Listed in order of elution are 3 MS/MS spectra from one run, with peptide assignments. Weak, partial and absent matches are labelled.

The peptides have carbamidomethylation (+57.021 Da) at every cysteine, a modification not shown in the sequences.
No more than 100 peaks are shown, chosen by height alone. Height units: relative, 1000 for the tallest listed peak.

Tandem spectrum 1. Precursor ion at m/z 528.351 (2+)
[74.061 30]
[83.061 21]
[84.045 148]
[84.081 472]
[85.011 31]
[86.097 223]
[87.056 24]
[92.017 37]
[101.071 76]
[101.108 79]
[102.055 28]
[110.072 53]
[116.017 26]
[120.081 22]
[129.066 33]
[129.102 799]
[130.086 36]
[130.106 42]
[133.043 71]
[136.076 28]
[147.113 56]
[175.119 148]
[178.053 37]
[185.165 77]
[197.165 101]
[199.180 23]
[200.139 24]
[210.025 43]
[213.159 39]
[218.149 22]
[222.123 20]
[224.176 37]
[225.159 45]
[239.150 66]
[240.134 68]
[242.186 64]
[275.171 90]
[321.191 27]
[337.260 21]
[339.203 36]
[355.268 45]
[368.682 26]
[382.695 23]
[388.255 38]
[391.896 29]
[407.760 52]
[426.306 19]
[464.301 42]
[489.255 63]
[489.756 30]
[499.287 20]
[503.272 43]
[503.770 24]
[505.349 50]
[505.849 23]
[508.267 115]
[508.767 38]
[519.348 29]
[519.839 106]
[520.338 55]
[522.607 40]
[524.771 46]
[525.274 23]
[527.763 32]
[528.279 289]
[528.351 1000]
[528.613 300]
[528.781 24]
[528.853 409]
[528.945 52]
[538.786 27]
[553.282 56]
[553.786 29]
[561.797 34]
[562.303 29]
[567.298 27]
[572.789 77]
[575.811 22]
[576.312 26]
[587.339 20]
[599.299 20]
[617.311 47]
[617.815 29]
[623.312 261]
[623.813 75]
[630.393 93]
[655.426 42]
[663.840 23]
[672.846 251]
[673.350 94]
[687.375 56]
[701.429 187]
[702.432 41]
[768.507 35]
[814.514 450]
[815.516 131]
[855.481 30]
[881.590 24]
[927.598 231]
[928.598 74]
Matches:
1) KLLAS(fo)LVKR (prob. 85%)
2) something unlisted (prob. 15%)
Formula: C48H90N14O12; From protein: Transcription intermediary factor 1-beta (TRIM28, Q13263); Species: Homo sapiens; Order taken from the database: S5-K8
Labelled peaks:
imm. K-NH3: 84.081
imm. L/I: 86.097
a1: 101.108
y1: 175.119
b2-H2O: 224.176
b2-NH3: 225.159
b2: 242.186
b3-H2O: 337.260
b3: 355.268
y7^2: 407.760
b4: 426.306
y8^2: 464.301
precursor-H2O^2: 519.348
precursor-NH3^2: 519.839
precursor-NH3^2 isotope: 520.338
precursor^2: 528.351
precursor^2 isotope: 528.853
y5: 630.393
y6: 701.429
y6 isotope: 702.432
y7: 814.514
y7 isotope: 815.516
y8: 927.598
y8 isotope: 928.598

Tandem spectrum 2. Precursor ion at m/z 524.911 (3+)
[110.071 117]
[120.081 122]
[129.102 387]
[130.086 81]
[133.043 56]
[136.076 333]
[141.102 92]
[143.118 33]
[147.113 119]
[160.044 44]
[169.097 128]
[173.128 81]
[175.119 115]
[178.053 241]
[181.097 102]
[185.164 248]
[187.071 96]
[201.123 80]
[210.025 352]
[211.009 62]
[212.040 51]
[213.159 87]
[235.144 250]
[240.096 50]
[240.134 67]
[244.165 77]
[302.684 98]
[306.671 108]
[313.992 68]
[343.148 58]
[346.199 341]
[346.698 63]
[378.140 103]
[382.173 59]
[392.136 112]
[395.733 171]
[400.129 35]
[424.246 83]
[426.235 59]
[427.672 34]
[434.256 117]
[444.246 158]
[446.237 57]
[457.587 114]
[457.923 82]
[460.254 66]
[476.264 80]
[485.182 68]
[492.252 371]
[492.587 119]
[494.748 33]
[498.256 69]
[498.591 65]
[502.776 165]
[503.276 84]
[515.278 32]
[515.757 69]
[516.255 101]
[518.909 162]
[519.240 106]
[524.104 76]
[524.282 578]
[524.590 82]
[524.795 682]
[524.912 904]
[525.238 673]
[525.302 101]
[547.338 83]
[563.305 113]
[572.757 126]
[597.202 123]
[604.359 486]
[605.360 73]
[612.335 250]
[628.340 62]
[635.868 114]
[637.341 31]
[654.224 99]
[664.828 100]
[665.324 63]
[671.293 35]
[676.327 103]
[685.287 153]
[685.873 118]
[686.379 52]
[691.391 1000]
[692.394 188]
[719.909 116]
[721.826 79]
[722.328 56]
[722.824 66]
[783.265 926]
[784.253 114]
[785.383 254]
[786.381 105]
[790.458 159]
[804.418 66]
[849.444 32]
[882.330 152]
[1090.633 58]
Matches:
1) S(ph)RSGEGEVSGLMRK (prob. 80%)
2) SRS(ph)GEGEVSGLMRK (prob. 20%)
From protein: Transcription intermediary factor 1-beta (TRIM28, Q13263); Species: Homo sapiens
Labelled peaks (best match):
y1-H2O: 129.102
y1-NH3: 130.086
y1: 147.113
internal GE: 187.071
y5^2: 302.684
b7-H3PO4^2: 343.148
y6^2: 346.199
y6^2 isotope: 346.698
b7^2: 392.136
y7^2: 395.733
y3: 434.256
y8^2: 460.254
b9^2: 485.182
precursor-H3PO4^3: 492.252
precursor-H3PO4^3 isotope: 492.587
precursor-H2O^3: 518.909
precursor-H2O^3 isotope: 519.240
precursor^3: 524.912
y4: 547.338
b5: 597.202
y5: 604.359
y5 isotope: 605.360
b6: 654.224
b13-H3PO4^2: 664.828
b13-H3PO4^2 isotope: 665.324
b7-H3PO4: 685.287
y6: 691.391
y6 isotope: 692.394
b7: 783.265
y7: 790.458
b8: 882.330

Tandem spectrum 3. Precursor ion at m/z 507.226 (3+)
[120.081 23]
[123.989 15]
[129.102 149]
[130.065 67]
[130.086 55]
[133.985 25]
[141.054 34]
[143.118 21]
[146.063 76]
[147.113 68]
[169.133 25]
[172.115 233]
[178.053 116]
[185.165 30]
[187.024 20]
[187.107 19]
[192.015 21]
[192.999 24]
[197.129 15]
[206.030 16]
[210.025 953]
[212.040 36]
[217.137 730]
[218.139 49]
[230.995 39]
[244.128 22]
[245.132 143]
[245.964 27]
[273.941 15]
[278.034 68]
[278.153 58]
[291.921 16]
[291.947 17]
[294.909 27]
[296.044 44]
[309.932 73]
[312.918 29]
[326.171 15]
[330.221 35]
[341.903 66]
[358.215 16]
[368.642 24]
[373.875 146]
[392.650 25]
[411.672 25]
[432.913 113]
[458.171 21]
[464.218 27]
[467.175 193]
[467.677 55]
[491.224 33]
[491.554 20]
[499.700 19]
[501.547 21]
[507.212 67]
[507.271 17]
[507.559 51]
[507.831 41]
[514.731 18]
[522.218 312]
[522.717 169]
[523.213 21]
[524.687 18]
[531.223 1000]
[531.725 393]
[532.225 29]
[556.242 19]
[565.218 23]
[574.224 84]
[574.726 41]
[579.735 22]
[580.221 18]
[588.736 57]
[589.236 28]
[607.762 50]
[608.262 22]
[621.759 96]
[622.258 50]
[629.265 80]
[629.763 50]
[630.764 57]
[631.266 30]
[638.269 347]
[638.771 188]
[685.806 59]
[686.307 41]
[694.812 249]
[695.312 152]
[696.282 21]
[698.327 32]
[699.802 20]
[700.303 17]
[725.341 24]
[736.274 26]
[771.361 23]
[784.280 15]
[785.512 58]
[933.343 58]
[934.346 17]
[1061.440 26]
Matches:
1) MIVDPVEPHGEMK and a potassium ion in place of a proton (+37.956 Da), position not fixed by the fragments (prob. 90%)
From protein: Transcription intermediary factor 1-beta (TRIM28, Q13263); Species: Homo sapiens
Labelled peaks:
y1-H2O: 129.102
y1-NH3: 130.086
y1: 147.113
internal PV-CO: 169.133
internal PV: 197.129
a2: 217.137
a2 isotope: 218.139
b2: 245.132
y2: 278.153
y4: 464.218
precursor-NH3^3: 501.547
y9-H2O^2: 522.218
y9-H2O^2 isotope: 522.717
y9^2: 531.223
y9^2 isotope: 531.725
y9^2 2nd isotope: 532.225
y10-H2O^2: 579.735
y10-NH3^2: 580.221
y10^2: 588.736
y10^2 isotope: 589.236
b11^2: 621.759
b11^2 isotope: 622.258
y11-H2O^2: 629.265
y11-H2O^2 isotope: 629.763
y11^2: 638.269
y11^2 isotope: 638.771
y12-H2O^2: 685.806
y12-H2O^2 isotope: 686.307
y12^2: 694.812
y12^2 isotope: 695.312
y6: 698.327
y9: 1061.440

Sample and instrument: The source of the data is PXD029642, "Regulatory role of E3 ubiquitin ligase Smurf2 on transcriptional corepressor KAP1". The specimen is from Homo sapiens. Sample details: strain: HEK293T; material: cells; genotype: FLAG-KAP1 overexpression. Proteolysis was carried out with trypsin. Fragmentation: HCD; instrument: Q Exactive.